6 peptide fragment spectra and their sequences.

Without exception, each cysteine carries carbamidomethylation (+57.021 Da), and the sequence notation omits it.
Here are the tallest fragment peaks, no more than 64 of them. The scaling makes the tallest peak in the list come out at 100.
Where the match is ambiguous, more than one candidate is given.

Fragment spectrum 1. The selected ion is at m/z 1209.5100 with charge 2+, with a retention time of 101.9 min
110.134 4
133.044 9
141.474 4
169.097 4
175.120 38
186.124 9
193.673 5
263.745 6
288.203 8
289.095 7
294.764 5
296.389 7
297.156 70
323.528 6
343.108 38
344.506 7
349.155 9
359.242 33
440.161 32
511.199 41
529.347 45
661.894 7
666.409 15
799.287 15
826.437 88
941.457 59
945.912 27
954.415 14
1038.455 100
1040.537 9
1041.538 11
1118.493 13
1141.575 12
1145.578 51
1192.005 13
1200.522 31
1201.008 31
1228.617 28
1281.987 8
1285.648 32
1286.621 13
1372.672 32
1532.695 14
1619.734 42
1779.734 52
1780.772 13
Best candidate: [-17.0265]-QACPAQCSCSGSTVDCHGLALR, probability 99%
Fragment matches:
110.134 4 unknown
133.044 9 imm(C(cam))
141.474 4 unknown
169.097 4 PA internal
175.120 38 y1+
186.124 9 unknown
193.673 5 unknown
263.745 6 unknown
288.203 8 y2+
289.095 7 QC internal
294.764 5 unknown
296.389 7 unknown
297.156 70 PAQ internal
323.528 6 unknown
343.108 38 b3+
344.506 7 unknown
349.155 9 unknown
359.242 33 y3+
440.161 32 b4+
511.199 41 b5+
529.347 45 y5+
661.894 7 unknown
666.409 15 y6+
799.287 15 b7+
826.437 88 y7+
941.457 59 y8+
945.912 27 y17-NH3++
954.415 14 y17++
1038.455 100 y19++
1040.537 9 y9+
1041.538 11 y9+ isotope
1118.493 13 y20++
1141.575 12 y10+
1145.578 51 unknown
1192.005 13 unknown
1200.522 31 parent-H2O++
1201.008 31 parent-NH3++
1228.617 28 y11+
1281.987 8 unknown
1285.648 32 y12+
1286.621 13 unknown
1372.672 32 y13+
1532.695 14 y14+
1619.734 42 y15+
1779.734 52 unknown
1780.772 13 unknown

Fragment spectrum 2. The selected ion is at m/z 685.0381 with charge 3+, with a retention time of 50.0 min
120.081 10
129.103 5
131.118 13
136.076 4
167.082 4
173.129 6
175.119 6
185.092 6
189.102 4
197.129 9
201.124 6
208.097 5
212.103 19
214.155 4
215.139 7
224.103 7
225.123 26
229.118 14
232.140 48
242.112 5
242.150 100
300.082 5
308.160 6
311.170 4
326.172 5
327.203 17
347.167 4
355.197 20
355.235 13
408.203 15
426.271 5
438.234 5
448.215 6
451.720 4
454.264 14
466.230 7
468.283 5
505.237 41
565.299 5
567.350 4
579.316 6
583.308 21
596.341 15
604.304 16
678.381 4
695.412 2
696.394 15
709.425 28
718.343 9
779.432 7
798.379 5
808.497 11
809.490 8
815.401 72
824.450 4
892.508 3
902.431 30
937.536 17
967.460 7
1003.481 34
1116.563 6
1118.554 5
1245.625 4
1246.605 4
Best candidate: IQIPSGIVEITSPNVGTDGR, probability 99%
Fragment matches:
120.081 10 unknown
129.103 5 unknown
131.118 13 unknown
136.076 4 unknown
167.082 4 PS-H2O internal
173.129 6 unknown
175.119 6 y1+
185.092 6 PS internal
189.102 4 unknown
197.129 9 IT-H2O internal
201.124 6 VE-CO internal
208.097 5 unknown
212.103 19 PN internal
214.155 4 a2+
215.139 7 IT internal
224.103 7 PSG-H2O internal
225.123 26 b2-NH3+
229.118 14 VE internal
232.140 48 y2+
242.112 5 PSG internal
242.150 100 b2+
300.082 5 unknown
308.160 6 unknown
311.170 4 PNV internal
326.172 5 unknown
327.203 17 unknown
347.167 4 y3+
355.197 20 IPSG internal
355.235 13 b3+
408.203 15 y8++
426.271 5 unknown
438.234 5 unknown
448.215 6 y4+
451.720 4 y9++
454.264 14 PSGIV internal
466.230 7 unknown
468.283 5 unknown
505.237 41 y5+
565.299 5 unknown
567.350 4 unknown
579.316 6 b6-NH3+
583.308 21 PSGIVE internal
596.341 15 b6+
604.304 16 y6+
678.381 4 unknown
695.412 2 unknown
696.394 15 unknown
709.425 28 b7+
718.343 9 y7+
779.432 7 unknown
798.379 5 y8-NH3+
808.497 11 b8+
809.490 8 unknown
815.401 72 y8+
824.450 4 unknown
892.508 3 unknown
902.431 30 y9+
937.536 17 b9+
967.460 7 unknown
1003.481 34 y10+
1116.563 6 y11+
1118.554 5 unknown
1245.625 4 unknown
1246.605 4 unknown

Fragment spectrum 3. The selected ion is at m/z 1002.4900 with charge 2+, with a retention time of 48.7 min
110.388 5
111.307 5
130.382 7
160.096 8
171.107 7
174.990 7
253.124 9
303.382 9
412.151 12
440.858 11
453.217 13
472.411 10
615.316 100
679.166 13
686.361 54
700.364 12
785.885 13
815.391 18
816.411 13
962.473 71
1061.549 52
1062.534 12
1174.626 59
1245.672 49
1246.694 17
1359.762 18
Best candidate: EDNADTLALVFEAPNQEK, probability 90%
Fragment matches:
110.388 5 unknown
111.307 5 unknown
130.382 7 unknown
160.096 8 unknown
171.107 7 unknown
174.990 7 unknown
253.124 9 unknown
303.382 9 unknown
412.151 12 b4-H2O+
440.858 11 unknown
453.217 13 unknown
472.411 10 unknown
615.316 100 y5+
679.166 13 unknown
686.361 54 y6+
700.364 12 unknown
785.885 13 unknown
815.391 18 y7+
816.411 13 unknown
962.473 71 y8+
1061.549 52 y9+
1062.534 12 unknown
1174.626 59 y10+
1245.672 49 y11+
1246.694 17 unknown
1359.762 18 unknown

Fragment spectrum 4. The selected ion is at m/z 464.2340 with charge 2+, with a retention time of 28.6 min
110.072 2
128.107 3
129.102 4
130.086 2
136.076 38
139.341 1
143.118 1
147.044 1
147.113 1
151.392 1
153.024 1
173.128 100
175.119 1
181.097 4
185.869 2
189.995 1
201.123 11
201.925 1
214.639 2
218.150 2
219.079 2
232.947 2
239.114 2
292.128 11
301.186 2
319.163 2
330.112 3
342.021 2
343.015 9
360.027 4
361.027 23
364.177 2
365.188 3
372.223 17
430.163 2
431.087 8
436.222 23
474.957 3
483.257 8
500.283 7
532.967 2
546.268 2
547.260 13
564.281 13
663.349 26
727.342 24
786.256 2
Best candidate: SLYQAM[+15.9949]AK, probability 99%
Fragment matches:
110.072 2 unknown
128.107 3 unknown
129.102 4 y1-H2O+
130.086 2 y1-NH3+
136.076 38 imm(Y)
139.341 1 unknown
143.118 1 unknown
147.044 1 unknown
147.113 1 y1+
151.392 1 unknown
153.024 1 unknown
173.128 100 a2+
175.119 1 unknown
181.097 4 unknown
185.869 2 unknown
189.995 1 unknown
201.123 11 b2+
201.925 1 unknown
214.639 2 unknown
218.150 2 y2+
219.079 2 AM[+15.9949] internal
232.947 2 unknown
239.114 2 unknown
292.128 11 YQ internal
301.186 2 y3-CH4SO+
319.163 2 unknown
330.112 3 unknown
342.021 2 unknown
343.015 9 unknown
360.027 4 unknown
361.027 23 unknown
364.177 2 y6++
365.188 3 y3+
372.223 17 y4-CH4SO+
430.163 2 unknown
431.087 8 unknown
436.222 23 y4+
474.957 3 unknown
483.257 8 unknown
500.283 7 y5-CH4SO+
532.967 2 unknown
546.268 2 unknown
547.260 13 y5-NH3+
564.281 13 y5+
663.349 26 y6-CH4SO+
727.342 24 y6+
786.256 2 unknown

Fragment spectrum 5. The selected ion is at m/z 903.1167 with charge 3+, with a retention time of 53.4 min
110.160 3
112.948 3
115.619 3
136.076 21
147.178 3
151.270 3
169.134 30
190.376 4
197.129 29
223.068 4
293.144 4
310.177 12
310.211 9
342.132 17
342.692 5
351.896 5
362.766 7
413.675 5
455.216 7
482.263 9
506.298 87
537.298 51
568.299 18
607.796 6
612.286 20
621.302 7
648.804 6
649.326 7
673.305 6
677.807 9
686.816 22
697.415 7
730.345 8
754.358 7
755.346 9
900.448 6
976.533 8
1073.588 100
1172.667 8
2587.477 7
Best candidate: PVLGDKWDGEGSMYVPEDLLPVYK, probability 90%
Fragment matches:
110.160 3 unknown
112.948 3 unknown
115.619 3 unknown
136.076 21 imm(Y)
147.178 3 unknown
151.270 3 unknown
169.134 30 a2+
190.376 4 unknown
197.129 29 b2+
223.068 4 unknown
293.144 4 unknown
310.177 12 y2+
310.211 9 b3+
342.132 17 PED internal
342.692 5 unknown
351.896 5 unknown
362.766 7 unknown
413.675 5 unknown
455.216 7 PEDL internal
482.263 9 b5+
506.298 87 y4+
537.298 51 y9++
568.299 18 PEDLL internal
607.796 6 unknown
612.286 20 b12-H2O++
621.302 7 b12++
648.804 6 unknown
649.326 7 unknown
673.305 6 unknown
677.807 9 b13-H2O++
686.816 22 b13++
697.415 7 unknown
730.345 8 unknown
754.358 7 unknown
755.346 9 unknown
900.448 6 unknown
976.533 8 y8+
1073.588 100 y9+
1172.667 8 y10+
2587.477 7 unknown

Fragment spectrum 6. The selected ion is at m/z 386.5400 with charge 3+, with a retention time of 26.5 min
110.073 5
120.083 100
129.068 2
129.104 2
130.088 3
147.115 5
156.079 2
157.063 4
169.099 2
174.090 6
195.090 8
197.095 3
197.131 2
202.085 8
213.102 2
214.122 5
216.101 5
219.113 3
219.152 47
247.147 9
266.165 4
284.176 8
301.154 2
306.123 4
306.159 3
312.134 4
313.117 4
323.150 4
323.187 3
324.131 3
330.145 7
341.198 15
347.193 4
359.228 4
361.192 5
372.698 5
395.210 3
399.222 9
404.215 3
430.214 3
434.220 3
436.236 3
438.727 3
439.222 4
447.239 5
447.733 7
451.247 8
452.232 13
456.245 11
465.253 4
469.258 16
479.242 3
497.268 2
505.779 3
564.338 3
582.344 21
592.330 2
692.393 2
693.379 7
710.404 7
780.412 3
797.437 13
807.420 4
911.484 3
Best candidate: FVNSQIQGHK, probability 90%
Fragment matches:
110.073 5 imm(H)
120.083 100 imm(F)
129.068 2 unknown
129.104 2 y1-H2O+
130.088 3 y1-NH3+
147.115 5 y1+
156.079 2 unknown
157.063 4 unknown
169.099 2 unknown
174.090 6 NS-CO internal
195.090 8 GH internal
197.095 3 unknown
197.131 2 unknown
202.085 8 NS internal
213.102 2 unknown
214.122 5 VN internal
216.101 5 SQ internal
219.113 3 unknown
219.152 47 a2+
247.147 9 b2+
266.165 4 y2-H2O+
284.176 8 y2+
301.154 2 VNS internal
306.123 4 unknown
306.159 3 unknown
312.134 4 NSQ-H2O internal
313.117 4 unknown
323.150 4 QGH internal
323.187 3 y3-H2O+
324.131 3 unknown
330.145 7 NSQ internal
341.198 15 y3+
347.193 4 y6-NH3++
359.228 4 unknown
361.192 5 b3+
372.698 5 unknown
395.210 3 unknown
399.222 9 y7++
404.215 3 unknown
430.214 3 b4-H2O+
434.220 3 unknown
436.236 3 IQGH internal
438.727 3 unknown
439.222 4 unknown
447.239 5 y8-H2O++
447.733 7 y8-NH3++
451.247 8 y4-H2O+
452.232 13 y4-NH3+
456.245 11 y8++
465.253 4 unknown
469.258 16 y4+
479.242 3 unknown
497.268 2 y9-NH3++
505.779 3 y9++
564.338 3 unknown
582.344 21 y5+
592.330 2 unknown
692.393 2 unknown
693.379 7 y6-NH3+
710.404 7 y6+
780.412 3 y7-NH3+
797.437 13 y7+
807.420 4 unknown
911.484 3 y8+

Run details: Sampled organism(s): Homo sapiens. Fragmentation mode: HCD.